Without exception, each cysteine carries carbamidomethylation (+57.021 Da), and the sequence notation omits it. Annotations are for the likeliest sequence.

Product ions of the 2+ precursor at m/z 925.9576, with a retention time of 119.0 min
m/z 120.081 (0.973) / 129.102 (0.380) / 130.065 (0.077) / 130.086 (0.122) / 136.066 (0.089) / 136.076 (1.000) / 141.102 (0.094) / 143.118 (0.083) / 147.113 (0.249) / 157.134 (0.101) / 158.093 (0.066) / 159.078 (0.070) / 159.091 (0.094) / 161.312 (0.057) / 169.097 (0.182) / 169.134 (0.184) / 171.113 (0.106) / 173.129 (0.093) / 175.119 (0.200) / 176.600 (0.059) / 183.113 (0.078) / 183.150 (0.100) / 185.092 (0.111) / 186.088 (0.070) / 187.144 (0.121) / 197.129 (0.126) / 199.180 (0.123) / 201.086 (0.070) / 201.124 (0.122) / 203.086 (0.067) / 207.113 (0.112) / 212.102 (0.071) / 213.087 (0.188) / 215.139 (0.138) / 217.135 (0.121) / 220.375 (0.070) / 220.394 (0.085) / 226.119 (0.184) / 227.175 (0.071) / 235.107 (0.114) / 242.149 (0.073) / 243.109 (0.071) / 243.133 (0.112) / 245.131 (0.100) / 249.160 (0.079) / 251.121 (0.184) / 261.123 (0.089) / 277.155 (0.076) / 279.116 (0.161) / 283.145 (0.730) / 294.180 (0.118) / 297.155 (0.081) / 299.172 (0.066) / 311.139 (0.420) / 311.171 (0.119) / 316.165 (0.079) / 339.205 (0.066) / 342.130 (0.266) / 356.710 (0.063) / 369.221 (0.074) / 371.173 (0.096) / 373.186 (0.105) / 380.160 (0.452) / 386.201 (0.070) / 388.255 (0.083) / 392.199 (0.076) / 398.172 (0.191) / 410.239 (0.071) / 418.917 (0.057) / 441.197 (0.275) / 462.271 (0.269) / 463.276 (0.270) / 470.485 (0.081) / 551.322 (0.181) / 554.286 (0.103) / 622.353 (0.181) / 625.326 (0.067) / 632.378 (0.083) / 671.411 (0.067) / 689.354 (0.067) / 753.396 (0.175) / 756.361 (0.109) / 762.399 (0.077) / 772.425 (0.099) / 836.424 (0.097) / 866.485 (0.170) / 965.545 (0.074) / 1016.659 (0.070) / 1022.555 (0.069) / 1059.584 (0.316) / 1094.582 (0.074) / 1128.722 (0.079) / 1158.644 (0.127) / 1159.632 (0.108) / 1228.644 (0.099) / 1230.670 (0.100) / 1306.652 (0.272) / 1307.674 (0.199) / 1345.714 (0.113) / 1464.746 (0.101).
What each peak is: 120.08 immonium F; 129.10 y1-H2O; 130.09 y1-NH3; 136.08 immonium Y; 147.11 y1; 283.15 a2; 311.14 b2; 342.13 int. PDE; 380.16 b3-H2O; 388.26 y3; 398.17 b3; 441.20 int. PDEV; 551.32 y4; 554.29 int. PDEVI; 622.35 y5; 753.40 y6; 866.49 y7; 965.55 y8; 1094.58 y9; 1306.65 y11
Best candidate: YFSFPDEVIMAYQLK
Chance of being right: 99%
Precursor mass error: +2.5 ppm
Explained intensity: 43%
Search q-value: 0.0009
Order taken from the database: Y1-F2, P5-D6, Q13-L14

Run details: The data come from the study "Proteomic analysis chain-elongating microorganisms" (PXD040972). The digest was prepared with trypsin. Run on Q Exactive, fragmented with HCD.